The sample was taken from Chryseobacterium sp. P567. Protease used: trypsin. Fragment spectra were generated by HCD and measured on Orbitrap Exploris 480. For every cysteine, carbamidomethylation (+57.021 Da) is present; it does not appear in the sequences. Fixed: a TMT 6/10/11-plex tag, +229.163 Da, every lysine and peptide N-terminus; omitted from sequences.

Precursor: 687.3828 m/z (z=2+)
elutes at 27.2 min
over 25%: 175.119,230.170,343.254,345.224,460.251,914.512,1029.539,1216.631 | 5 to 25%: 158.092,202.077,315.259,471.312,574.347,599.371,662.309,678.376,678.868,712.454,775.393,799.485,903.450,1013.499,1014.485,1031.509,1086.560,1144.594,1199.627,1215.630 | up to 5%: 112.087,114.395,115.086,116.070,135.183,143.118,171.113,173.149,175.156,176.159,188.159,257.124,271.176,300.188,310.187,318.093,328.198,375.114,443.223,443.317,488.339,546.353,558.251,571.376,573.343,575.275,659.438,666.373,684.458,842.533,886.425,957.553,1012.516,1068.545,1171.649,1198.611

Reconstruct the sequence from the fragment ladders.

The 2+ precursor at m/z 687.3828 corresponds to a neutral mass of 1372.751 Da.

y ladder as read from the C-terminus, with water plus a proton (19.018) as the base:
y1 175.119: +156.101 = R
y3 345.224: +170.105 = a gap, perhaps A + V, or G + L/I
y4 460.251: +115.027 = D
y5 575.275: +115.024 = D
y6 662.309: +87.034 = S
y7 775.393: +113.084 = L/I
y8 903.450: +128.057 = Q
y9 1031.509: +128.059 = Q
The gap from the last y ion to the whole peptide (MH+) is 342.25, which corresponds to L/I with the terminal +229.16

Start at 1.007 (a proton) and follow the b series from the N-terminus:
b1 343.254: +342.247 = L/I with the terminal +229.16
b2 471.312: +128.058 = Q
b3 599.371: +128.059 = Q
b4 712.454: +113.083 = L/I
b5 799.485: +87.031 = S
b6 914.512: +115.027 = D
b7 1029.539: +115.027 = D
b8 1086.560: +57.021 = G
From the final b ion to the whole peptide (MH+ minus water): 269.19 = a gap, perhaps L/I + R

The complement of y 175.119 lies 113.09 from b 1086.560: L/I

The peptide matched here is IQQLSDDGLR; its mass is calculated as 1372.751 Da. The steps do not tell L from I, so the letters chosen there are not shown by the ladders.

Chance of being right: 99%
Marked peaks:
- 345.224: y(3)
- 230.170: whole tag
- 1029.539: b(7)
- 460.251: y(4)
- 175.119: y(1)
- 914.512: b(6)
- 343.254: b(1)
- 599.371: b(3)
- 1031.509: y(9)
- 315.259: a(1)
- 1086.560: b(8)
- 471.312: b(2)
- 712.454: b(4)
- 158.092: y(1)-NH3
- 1014.485: y(9)-NH3
- 678.868: prec-NH3^2
- 775.393: y(7)
- 662.309: y(6)
- 903.450: y(8)
- 799.485: b(5)
- 678.376: prec-H2O^2
- 1013.499: y(9)-H2O
- 571.376: a(3)
- 328.198: y(3)-NH3
- 271.176: y(2)-NH3
- 443.223: y(4)-NH3
- 112.087: imm. R-NH3
- 684.458: a(4)
- 886.425: y(8)-NH3
- 143.118: int(GL-CO)
- 575.275: y(5)
- 1012.516: b(7)-NH3
- 558.251: y(5)-NH3
- 257.124: int(QQ)
- 443.317: a(2)
- 375.114: int(SDDG)
- 171.113: int(GL)
- 318.093: int(SDD)
- 1068.545: b(8)-H2O